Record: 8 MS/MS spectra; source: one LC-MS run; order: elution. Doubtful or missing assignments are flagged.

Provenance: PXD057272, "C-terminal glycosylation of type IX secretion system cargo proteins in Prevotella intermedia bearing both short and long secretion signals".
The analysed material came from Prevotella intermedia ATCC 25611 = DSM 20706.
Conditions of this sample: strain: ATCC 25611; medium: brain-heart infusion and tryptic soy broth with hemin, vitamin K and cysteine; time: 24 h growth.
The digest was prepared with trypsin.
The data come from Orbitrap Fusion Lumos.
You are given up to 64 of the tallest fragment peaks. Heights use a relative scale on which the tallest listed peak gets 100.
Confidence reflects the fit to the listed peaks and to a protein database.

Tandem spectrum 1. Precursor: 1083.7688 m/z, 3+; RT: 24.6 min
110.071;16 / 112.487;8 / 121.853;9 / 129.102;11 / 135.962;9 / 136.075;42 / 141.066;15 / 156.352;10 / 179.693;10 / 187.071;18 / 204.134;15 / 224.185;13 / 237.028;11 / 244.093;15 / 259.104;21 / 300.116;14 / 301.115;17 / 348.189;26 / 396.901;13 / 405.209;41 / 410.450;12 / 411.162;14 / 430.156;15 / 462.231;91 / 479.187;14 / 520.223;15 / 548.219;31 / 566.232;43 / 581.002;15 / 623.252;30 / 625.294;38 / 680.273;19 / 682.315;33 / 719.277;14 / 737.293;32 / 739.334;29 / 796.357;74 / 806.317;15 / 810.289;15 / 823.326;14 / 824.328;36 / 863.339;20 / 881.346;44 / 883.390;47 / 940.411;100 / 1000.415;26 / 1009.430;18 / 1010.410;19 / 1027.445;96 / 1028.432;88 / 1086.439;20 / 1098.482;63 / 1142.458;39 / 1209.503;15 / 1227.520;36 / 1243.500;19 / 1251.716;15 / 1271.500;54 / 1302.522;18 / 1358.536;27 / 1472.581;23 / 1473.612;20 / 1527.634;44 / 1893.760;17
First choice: [+26.0157]-GGSGGSHGGGSGFGGESGGSYGGGEEASGSGGGYGGGSGK, probability 55%
Precursor neutral mass: 3248.285 Da
Annotated peaks:
110.071;16 <imm(H)> / 112.487;8 <n/a> / 121.853;9 <n/a> / 129.102;11 <y1-H2O> / 135.962;9 <n/a> / 136.075;42 <imm(Y)> / 141.066;15 <b2> / 156.352;10 <n/a> / 179.693;10 <n/a> / 187.071;18 <int. GE> / 204.134;15 <y2> / 224.185;13 <n/a> / 237.028;11 <n/a> / 244.093;15 <int. GGE> / 259.104;21 <int. GSGG> / 300.116;14 <n/a> / 301.115;17 <int. GGGE> / 348.189;26 <y4> / 396.901;13 <n/a> / 405.209;41 <y5> / 410.450;12 <n/a> / 411.162;14 <b6-H2O> / 430.156;15 <n/a> / 462.231;91 <y6> / 479.187;14 <n/a> / 520.223;15 <n/a> / 548.219;31 <b7-H2O> / 566.232;43 <b7> / 581.002;15 <n/a> / 623.252;30 <b8> / 625.294;38 <y7> / 680.273;19 <b9> / 682.315;33 <y8> / 719.277;14 <b10-H2O> / 737.293;32 <b10> / 739.334;29 <y9> / 796.357;74 <y10> / 806.317;15 <b11-H2O> / 810.289;15 <n/a> / 823.326;14 <n/a> / 824.328;36 <b11> / 863.339;20 <b12-H2O> / 881.346;44 <b12> / 883.390;47 <y11> / 940.411;100 <y12> / 1000.415;26 <n/a> / 1009.430;18 <y13-H2O> / 1010.410;19 <b13-H2O> / 1027.445;96 <y13> / 1028.432;88 <n/a> / 1086.439;20 <n/a> / 1098.482;63 <y14> / 1142.458;39 <b15> / 1209.503;15 <y15-H2O> / 1227.520;36 <y15> / 1243.500;19 <a16> / 1251.716;15 <n/a> / 1271.500;54 <b16> / 1302.522;18 <n/a> / 1358.536;27 <b17> / 1472.581;23 <b19> / 1473.612;20 <n/a> / 1527.634;44 <y19> / 1893.760;17 <n/a>

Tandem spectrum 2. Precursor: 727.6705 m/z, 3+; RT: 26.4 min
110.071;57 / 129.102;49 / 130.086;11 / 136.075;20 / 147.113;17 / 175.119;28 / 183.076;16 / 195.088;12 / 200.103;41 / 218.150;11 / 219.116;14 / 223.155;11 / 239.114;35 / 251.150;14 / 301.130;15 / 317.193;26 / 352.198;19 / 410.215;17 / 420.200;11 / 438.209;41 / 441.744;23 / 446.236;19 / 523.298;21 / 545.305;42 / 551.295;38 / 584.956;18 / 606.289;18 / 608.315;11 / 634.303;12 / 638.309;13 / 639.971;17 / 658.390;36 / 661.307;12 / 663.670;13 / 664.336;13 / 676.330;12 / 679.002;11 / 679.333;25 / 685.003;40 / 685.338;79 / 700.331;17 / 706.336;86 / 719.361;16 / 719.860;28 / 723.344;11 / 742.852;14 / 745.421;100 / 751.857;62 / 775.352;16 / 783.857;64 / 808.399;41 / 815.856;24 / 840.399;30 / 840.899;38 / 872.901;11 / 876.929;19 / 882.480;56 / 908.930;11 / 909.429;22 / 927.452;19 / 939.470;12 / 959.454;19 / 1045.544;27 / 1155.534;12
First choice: AQTHLGSMM[+31.9898]M[+15.9949]YHSIVEAAR, probability 30%; alternatively AQTHLGSM[+31.9898]M[+15.9949]MYHSIVEAAR, probability 30%; alternatively AQTHLGSM[+31.9898]MM[+15.9949]YHSIVEAAR, probability 30%
These differ only in where the modification sits.
Source protein: Uncharacterized protein (CUB97_09345, A0A2M8MB78) | Precursor neutral mass: 2179.990 Da
Annotated peaks (first sequence):
110.071;57 <imm(H)> / 129.102;49 <n/a> / 130.086;11 <n/a> / 136.075;20 <imm(Y)> / 147.113;17 <n/a> / 175.119;28 <y1> / 183.076;16 <b2-NH3> / 195.088;12 <n/a> / 200.103;41 <b2> / 218.150;11 <n/a> / 219.116;14 <n/a> / 223.155;11 <n/a> / 239.114;35 <n/a> / 251.150;14 <n/a> / 301.130;15 <n/a> / 317.193;26 <y3> / 352.198;19 <int. THL> / 410.215;17 <a4> / 420.200;11 <b4-H2O> / 438.209;41 <b4> / 441.744;23 <y8++> / 446.236;19 <y4> / 523.298;21 <a5> / 545.305;42 <y5> / 551.295;38 <b5> / 584.956;18 <n/a> / 606.289;18 <n/a> / 608.315;11 <b6> / 634.303;12 <n/a> / 638.309;13 <n/a> / 639.971;17 <n/a> / 658.390;36 <y6> / 661.307;12 <y17+++> / 663.670;13 <n/a> / 664.336;13 <n/a> / 676.330;12 <n/a> / 679.002;11 <n/a> / 679.333;25 <n/a> / 685.003;40 <n/a> / 685.338;79 <n/a> / 700.331;17 <n/a> / 706.336;86 <precursor-CH4SO+++> / 719.361;16 <n/a> / 719.860;28 <n/a> / 723.344;11 <n/a> / 742.852;14 <n/a> / 745.421;100 <y7> / 751.857;62 <n/a> / 775.352;16 <n/a> / 783.857;64 <y14-CH4SO++> / 808.399;41 <n/a> / 815.856;24 <y14++> / 840.399;30 <n/a> / 840.899;38 <n/a> / 872.901;11 <n/a> / 876.929;19 <n/a> / 882.480;56 <y8> / 908.930;11 <n/a> / 909.429;22 <n/a> / 927.452;19 <n/a> / 939.470;12 <n/a> / 959.454;19 <n/a> / 1045.544;27 <y9> / 1155.534;12 <n/a>

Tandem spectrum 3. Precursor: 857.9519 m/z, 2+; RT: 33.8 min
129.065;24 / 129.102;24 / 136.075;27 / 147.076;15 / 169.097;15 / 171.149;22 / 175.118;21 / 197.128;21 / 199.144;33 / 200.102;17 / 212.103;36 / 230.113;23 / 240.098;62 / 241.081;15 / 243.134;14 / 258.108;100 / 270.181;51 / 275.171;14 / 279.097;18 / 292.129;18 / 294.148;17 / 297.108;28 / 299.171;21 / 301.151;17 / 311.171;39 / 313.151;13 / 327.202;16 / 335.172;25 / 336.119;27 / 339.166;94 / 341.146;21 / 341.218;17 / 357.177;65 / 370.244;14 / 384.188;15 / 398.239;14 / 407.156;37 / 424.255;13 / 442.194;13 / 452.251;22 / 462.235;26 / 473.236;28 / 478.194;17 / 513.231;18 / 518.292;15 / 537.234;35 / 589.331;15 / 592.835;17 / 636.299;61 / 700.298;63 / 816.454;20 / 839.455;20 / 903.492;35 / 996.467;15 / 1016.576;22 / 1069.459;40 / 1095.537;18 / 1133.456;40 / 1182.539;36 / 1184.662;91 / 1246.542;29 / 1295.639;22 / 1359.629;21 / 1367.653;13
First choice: ATGATEPALSGAVAATAAGK, probability 90%
Calculated mass: 1713.8897 Da | Error: -0.3 ppm | Bond coverage: 9 of 19 | Precursor neutral mass: 1713.889 Da | Peptide ends: one end was not made by the enzyme | Residues whose order the peaks leave open: A1-G3, T5-E6, P7-A8, G11-V13, A15-A17, A18-K20
Annotated peaks:
129.065;24 <n/a> / 129.102;24 <y1-H2O> / 136.075;27 <n/a> / 147.076;15 <n/a> / 169.097;15 <n/a> / 171.149;22 <n/a> / 175.118;21 <n/a> / 197.128;21 <n/a> / 199.144;33 <n/a> / 200.102;17 <n/a> / 212.103;36 <b3-H2O> / 230.113;23 <b3> / 240.098;62 <n/a> / 241.081;15 <n/a> / 243.134;14 <n/a> / 258.108;100 <n/a> / 270.181;51 <n/a> / 275.171;14 <y3> / 279.097;18 <n/a> / 292.129;18 <n/a> / 294.148;17 <n/a> / 297.108;28 <n/a> / 299.171;21 <n/a> / 301.151;17 <b4> / 311.171;39 <n/a> / 313.151;13 <n/a> / 327.202;16 <n/a> / 335.172;25 <n/a> / 336.119;27 <n/a> / 339.166;94 <n/a> / 341.146;21 <n/a> / 341.218;17 <n/a> / 357.177;65 <n/a> / 370.244;14 <n/a> / 384.188;15 <b5-H2O> / 398.239;14 <n/a> / 407.156;37 <n/a> / 424.255;13 <n/a> / 442.194;13 <n/a> / 452.251;22 <y11++> / 462.235;26 <n/a> / 473.236;28 <n/a> / 478.194;17 <n/a> / 513.231;18 <b6-H2O> / 518.292;15 <y6> / 537.234;35 <n/a> / 589.331;15 <y7> / 592.835;17 <y14++> / 636.299;61 <n/a> / 700.298;63 <n/a> / 816.454;20 <y10> / 839.455;20 <n/a> / 903.492;35 <y11> / 996.467;15 <n/a> / 1016.576;22 <y12> / 1069.459;40 <n/a> / 1095.537;18 <n/a> / 1133.456;40 <n/a> / 1182.539;36 <n/a> / 1184.662;91 <y14> / 1246.542;29 <n/a> / 1295.639;22 <n/a> / 1359.629;21 <n/a> / 1367.653;13 <n/a>

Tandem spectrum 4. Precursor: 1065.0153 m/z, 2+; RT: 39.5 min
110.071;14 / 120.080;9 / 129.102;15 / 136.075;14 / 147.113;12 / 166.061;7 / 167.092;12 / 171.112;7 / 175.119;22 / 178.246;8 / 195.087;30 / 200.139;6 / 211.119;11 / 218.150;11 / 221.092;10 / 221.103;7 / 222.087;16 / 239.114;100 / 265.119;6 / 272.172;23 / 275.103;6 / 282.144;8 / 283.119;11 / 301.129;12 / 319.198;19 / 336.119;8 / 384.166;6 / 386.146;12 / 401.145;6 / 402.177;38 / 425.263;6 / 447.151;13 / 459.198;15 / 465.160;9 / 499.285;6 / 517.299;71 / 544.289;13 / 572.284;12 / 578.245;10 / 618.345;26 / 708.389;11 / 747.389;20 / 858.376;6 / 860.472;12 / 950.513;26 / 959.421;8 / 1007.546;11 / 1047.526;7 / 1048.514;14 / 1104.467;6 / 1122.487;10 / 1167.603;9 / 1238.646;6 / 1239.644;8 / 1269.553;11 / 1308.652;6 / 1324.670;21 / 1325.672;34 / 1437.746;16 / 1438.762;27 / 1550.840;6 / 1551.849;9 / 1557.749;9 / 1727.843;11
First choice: none found
Precursor neutral mass: 2128.016 Da

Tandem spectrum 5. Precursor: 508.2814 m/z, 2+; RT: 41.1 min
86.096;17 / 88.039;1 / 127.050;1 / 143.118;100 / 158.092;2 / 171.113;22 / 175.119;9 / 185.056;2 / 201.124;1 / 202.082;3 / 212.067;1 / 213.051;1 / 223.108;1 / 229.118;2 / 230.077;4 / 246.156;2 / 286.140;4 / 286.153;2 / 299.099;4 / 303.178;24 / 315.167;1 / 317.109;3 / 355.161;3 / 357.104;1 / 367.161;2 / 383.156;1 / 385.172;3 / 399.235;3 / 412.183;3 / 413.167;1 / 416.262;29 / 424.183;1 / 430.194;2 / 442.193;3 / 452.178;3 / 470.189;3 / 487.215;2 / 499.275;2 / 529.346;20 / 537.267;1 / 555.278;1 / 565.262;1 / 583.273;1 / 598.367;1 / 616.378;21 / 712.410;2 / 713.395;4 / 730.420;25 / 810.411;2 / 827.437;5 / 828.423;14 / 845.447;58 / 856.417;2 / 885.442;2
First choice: GIDNSLLGAR, probability 99%
Calculated mass: 1014.5458 Da | Error: +2.4 ppm | Bond coverage: 8 of 9 | Precursor neutral mass: 1014.548 Da | Peptide ends: one end was not made by the enzyme | Residues whose order the peaks leave open: G1-I2
Annotated peaks:
86.096;17 <imm(L/I)> / 88.039;1 <imm(D)> / 127.050;1 <n/a> / 143.118;100 <a2> / 158.092;2 <y1-NH3> / 171.113;22 <b2> / 175.119;9 <y1> / 185.056;2 <n/a> / 201.124;1 <int. SL> / 202.082;3 <int. NS> / 212.067;1 <n/a> / 213.051;1 <n/a> / 223.108;1 <n/a> / 229.118;2 <int. ID> / 230.077;4 <int. DN> / 246.156;2 <y2> / 286.140;4 <b3> / 286.153;2 <y3-NH3> / 299.099;4 <int. DNS-H2O> / 303.178;24 <y3> / 315.167;1 <int. NSL> / 317.109;3 <int. DNS> / 355.161;3 <n/a> / 357.104;1 <n/a> / 367.161;2 <n/a> / 383.156;1 <b4-NH3> / 385.172;3 <n/a> / 399.235;3 <y4-NH3> / 412.183;3 <n/a> / 413.167;1 <n/a> / 416.262;29 <y4> / 424.183;1 <n/a> / 430.194;2 <int. IDNS> / 442.193;3 <n/a> / 452.178;3 <n/a> / 470.189;3 <b5-NH3> / 487.215;2 <b5> / 499.275;2 <precursor-H2O++> / 529.346;20 <y5> / 537.267;1 <n/a> / 555.278;1 <n/a> / 565.262;1 <n/a> / 583.273;1 <b6-NH3> / 598.367;1 <y6-H2O> / 616.378;21 <y6> / 712.410;2 <y7-H2O> / 713.395;4 <n/a> / 730.420;25 <y7> / 810.411;2 <n/a> / 827.437;5 <y8-H2O> / 828.423;14 <y8-NH3> / 845.447;58 <y8> / 856.417;2 <n/a> / 885.442;2 <n/a>

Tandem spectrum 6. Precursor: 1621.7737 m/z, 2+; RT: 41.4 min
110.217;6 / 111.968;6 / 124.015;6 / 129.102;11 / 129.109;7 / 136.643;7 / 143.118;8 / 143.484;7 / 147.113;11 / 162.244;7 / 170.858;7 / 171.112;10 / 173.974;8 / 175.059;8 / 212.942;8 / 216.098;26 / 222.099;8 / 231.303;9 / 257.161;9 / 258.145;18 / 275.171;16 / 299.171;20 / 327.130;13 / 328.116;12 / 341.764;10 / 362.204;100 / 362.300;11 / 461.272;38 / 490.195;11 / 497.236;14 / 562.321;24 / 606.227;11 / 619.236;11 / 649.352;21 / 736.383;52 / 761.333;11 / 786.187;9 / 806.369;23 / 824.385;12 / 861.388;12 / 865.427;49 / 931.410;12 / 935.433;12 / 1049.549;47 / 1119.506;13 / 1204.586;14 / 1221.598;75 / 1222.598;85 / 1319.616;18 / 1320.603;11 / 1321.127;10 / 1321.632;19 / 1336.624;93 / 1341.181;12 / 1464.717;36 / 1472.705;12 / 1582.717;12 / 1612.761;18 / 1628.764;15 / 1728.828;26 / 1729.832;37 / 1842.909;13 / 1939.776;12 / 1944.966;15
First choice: AVQSESGFQTTYTLTYKNGD[+14.0157]ATESSTVSQK, probability 75%; alternatively AVQSESGFQTTYTLTYKNGDATE[+14.0157]SSTVSQK, probability 10%
These differ only in where the modification sits.
Precursor neutral mass: 3241.533 Da
Annotated peaks (first sequence):
110.217;6 <n/a> / 111.968;6 <n/a> / 124.015;6 <n/a> / 129.102;11 <y1-H2O> / 129.109;7 <n/a> / 136.643;7 <n/a> / 143.118;8 <a2> / 143.484;7 <n/a> / 147.113;11 <y1> / 162.244;7 <n/a> / 170.858;7 <n/a> / 171.112;10 <b2> / 173.974;8 <n/a> / 175.059;8 <n/a> / 212.942;8 <n/a> / 216.098;26 <int. QS> / 222.099;8 <n/a> / 231.303;9 <n/a> / 257.161;9 <y2-H2O> / 258.145;18 <y2-NH3> / 275.171;16 <y2> / 299.171;20 <b3> / 327.130;13 <n/a> / 328.116;12 <n/a> / 341.764;10 <n/a> / 362.204;100 <y3> / 362.300;11 <n/a> / 461.272;38 <y4> / 490.195;11 <n/a> / 497.236;14 <b5-H2O> / 562.321;24 <y5> / 606.227;11 <n/a> / 619.236;11 <n/a> / 649.352;21 <y6> / 736.383;52 <y7> / 761.333;11 <n/a> / 786.187;9 <n/a> / 806.369;23 <b8> / 824.385;12 <n/a> / 861.388;12 <n/a> / 865.427;49 <y8> / 931.410;12 <n/a> / 935.433;12 <n/a> / 1049.549;47 <n/a> / 1119.506;13 <b11-NH3> / 1204.586;14 <n/a> / 1221.598;75 <n/a> / 1222.598;85 <n/a> / 1319.616;18 <y13-H2O> / 1320.603;11 <y13-NH3> / 1321.127;10 <y24++> / 1321.632;19 <y24++ iso1> / 1336.624;93 <n/a> / 1341.181;12 <n/a> / 1464.717;36 <n/a> / 1472.705;12 <n/a> / 1582.717;12 <n/a> / 1612.761;18 <precursor-H2O++> / 1628.764;15 <y15> / 1728.828;26 <n/a> / 1729.832;37 <y16> / 1842.909;13 <y17> / 1939.776;12 <n/a> / 1944.966;15 <n/a>

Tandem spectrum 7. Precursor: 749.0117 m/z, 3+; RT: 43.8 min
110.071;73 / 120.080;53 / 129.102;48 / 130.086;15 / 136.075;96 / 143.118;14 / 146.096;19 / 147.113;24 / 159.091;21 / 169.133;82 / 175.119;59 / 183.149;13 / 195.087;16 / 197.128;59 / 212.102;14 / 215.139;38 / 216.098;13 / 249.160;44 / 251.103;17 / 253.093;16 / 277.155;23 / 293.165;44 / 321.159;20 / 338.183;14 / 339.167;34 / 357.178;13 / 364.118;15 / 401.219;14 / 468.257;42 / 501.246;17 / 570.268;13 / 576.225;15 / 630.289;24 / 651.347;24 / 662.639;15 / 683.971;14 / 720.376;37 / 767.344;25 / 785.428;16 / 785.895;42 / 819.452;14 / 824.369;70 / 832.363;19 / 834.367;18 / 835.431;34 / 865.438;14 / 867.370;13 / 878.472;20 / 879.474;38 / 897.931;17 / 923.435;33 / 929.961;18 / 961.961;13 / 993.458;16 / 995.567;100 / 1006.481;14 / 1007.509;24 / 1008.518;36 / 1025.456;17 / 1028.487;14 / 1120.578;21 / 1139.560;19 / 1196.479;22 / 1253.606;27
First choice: PVFGLHDFDFM[+15.9949]VGHEYYR, probability 99%
Calculated mass: 2244.0099 Da | Error: +1.5 ppm | Bond coverage: 10 of 17 | Precursor neutral mass: 2244.013 Da | Residues whose order the peaks leave open: P1-V2, F3-G4, L5-D9, F10-M11
Annotated peaks:
110.071;73 <imm(H)> / 120.080;53 <imm(F)> / 129.102;48 <n/a> / 130.086;15 <n/a> / 136.075;96 <imm(Y)> / 143.118;14 <n/a> / 146.096;19 <n/a> / 147.113;24 <n/a> / 159.091;21 <n/a> / 169.133;82 <a2> / 175.119;59 <y1> / 183.149;13 <n/a> / 195.087;16 <n/a> / 197.128;59 <b2> / 212.102;14 <n/a> / 215.139;38 <n/a> / 216.098;13 <n/a> / 249.160;44 <n/a> / 251.103;17 <n/a> / 253.093;16 <n/a> / 277.155;23 <n/a> / 293.165;44 <n/a> / 321.159;20 <y2-NH3> / 338.183;14 <y2> / 339.167;34 <n/a> / 357.178;13 <n/a> / 364.118;15 <n/a> / 401.219;14 <b4> / 468.257;42 <n/a> / 501.246;17 <y3> / 570.268;13 <n/a> / 576.225;15 <n/a> / 630.289;24 <y4> / 651.347;24 <n/a> / 662.639;15 <n/a> / 683.971;14 <n/a> / 720.376;37 <n/a> / 767.344;25 <y5> / 785.428;16 <n/a> / 785.895;42 <n/a> / 819.452;14 <n/a> / 824.369;70 <y6> / 832.363;19 <n/a> / 834.367;18 <n/a> / 835.431;34 <n/a> / 865.438;14 <n/a> / 867.370;13 <n/a> / 878.472;20 <n/a> / 879.474;38 <n/a> / 897.931;17 <n/a> / 923.435;33 <y7> / 929.961;18 <n/a> / 961.961;13 <n/a> / 993.458;16 <n/a> / 995.567;100 <n/a> / 1006.481;14 <y8-CH4SO> / 1007.509;24 <n/a> / 1008.518;36 <n/a> / 1025.456;17 <n/a> / 1028.487;14 <b9> / 1120.578;21 <n/a> / 1139.560;19 <n/a> / 1196.479;22 <n/a> / 1253.606;27 <n/a>

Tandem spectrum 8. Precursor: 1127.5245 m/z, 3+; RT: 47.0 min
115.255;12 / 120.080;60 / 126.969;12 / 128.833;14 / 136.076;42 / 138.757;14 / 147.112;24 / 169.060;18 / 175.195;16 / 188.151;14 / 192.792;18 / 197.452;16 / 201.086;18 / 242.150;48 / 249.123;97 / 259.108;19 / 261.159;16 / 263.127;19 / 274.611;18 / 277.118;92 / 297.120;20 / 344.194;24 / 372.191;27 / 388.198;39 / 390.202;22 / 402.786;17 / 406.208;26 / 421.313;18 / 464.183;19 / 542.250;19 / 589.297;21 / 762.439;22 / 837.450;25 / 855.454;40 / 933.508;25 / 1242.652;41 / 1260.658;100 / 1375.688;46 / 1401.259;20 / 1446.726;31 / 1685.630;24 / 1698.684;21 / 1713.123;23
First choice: EFIQANYTGYDGDAEFLADPTEATNKLW[+15.9949]GK, probability 40%
Precursor neutral mass: 3379.552 Da
Annotated peaks:
115.255;12 <n/a> / 120.080;60 <imm(F)> / 126.969;12 <n/a> / 128.833;14 <n/a> / 136.076;42 <imm(Y)> / 138.757;14 <n/a> / 147.112;24 <y1> / 169.060;18 <n/a> / 175.195;16 <n/a> / 188.151;14 <n/a> / 192.792;18 <n/a> / 197.452;16 <n/a> / 201.086;18 <int. AE> / 242.150;48 <int. IQ> / 249.123;97 <a2> / 259.108;19 <b2-H2O> / 261.159;16 <int. FI> / 263.127;19 <n/a> / 274.611;18 <n/a> / 277.118;92 <b2> / 297.120;20 <n/a> / 344.194;24 <int. TNK> / 372.191;27 <b3-H2O> / 388.198;39 <y3-H2O> / 390.202;22 <b3> / 402.786;17 <n/a> / 406.208;26 <y3> / 421.313;18 <n/a> / 464.183;19 <n/a> / 542.250;19 <n/a> / 589.297;21 <b5> / 762.439;22 <n/a> / 837.450;25 <n/a> / 855.454;40 <n/a> / 933.508;25 <y8> / 1242.652;41 <y11-H2O> / 1260.658;100 <y11> / 1375.688;46 <y12> / 1401.259;20 <n/a> / 1446.726;31 <y13> / 1685.630;24 <n/a> / 1698.684;21 <n/a> / 1713.123;23 <n/a>